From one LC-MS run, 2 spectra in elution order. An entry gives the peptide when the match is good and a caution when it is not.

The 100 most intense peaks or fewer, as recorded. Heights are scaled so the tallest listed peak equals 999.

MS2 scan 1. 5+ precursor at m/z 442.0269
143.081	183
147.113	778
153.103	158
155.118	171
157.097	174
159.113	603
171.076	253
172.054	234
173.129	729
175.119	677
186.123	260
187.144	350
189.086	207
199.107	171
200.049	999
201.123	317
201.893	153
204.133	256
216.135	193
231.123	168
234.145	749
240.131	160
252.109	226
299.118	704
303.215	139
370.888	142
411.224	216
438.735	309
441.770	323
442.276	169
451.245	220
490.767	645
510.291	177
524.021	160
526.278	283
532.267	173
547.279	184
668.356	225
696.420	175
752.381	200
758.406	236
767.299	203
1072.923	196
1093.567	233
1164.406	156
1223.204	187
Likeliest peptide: not identified

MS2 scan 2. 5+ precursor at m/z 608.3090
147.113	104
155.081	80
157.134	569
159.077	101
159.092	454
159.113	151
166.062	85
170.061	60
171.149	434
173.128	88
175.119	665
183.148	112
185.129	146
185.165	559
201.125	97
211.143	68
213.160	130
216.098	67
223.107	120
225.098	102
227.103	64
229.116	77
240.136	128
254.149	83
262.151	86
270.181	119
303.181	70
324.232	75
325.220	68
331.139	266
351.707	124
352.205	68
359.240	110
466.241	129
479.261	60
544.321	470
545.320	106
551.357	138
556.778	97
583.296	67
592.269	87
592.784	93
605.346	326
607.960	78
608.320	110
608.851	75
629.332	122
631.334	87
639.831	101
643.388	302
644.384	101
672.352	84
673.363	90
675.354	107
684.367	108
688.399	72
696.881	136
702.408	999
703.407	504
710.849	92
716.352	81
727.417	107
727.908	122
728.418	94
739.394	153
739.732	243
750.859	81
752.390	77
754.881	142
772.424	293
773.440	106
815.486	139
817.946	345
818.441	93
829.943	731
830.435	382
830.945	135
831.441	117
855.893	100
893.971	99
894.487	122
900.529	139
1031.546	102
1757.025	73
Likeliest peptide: LAIDAGFRHIDSAYSYNNEKEVGQAIR (0.90)
Mods: none
Peak assignments:
157.134  a2
175.119  y1
185.129  b2
359.240  y3
544.321  y5
545.320  y5 13C
629.332  y11++
639.831  b12-H2O++
643.388  y6
675.354  b13-H2O++
772.424  y7
900.529  y8

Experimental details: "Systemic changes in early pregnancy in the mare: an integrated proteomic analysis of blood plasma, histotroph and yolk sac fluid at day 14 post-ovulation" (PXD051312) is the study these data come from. The sample derives from Equus caballus. Protease used: trypsin. Fragmentation type: HCD.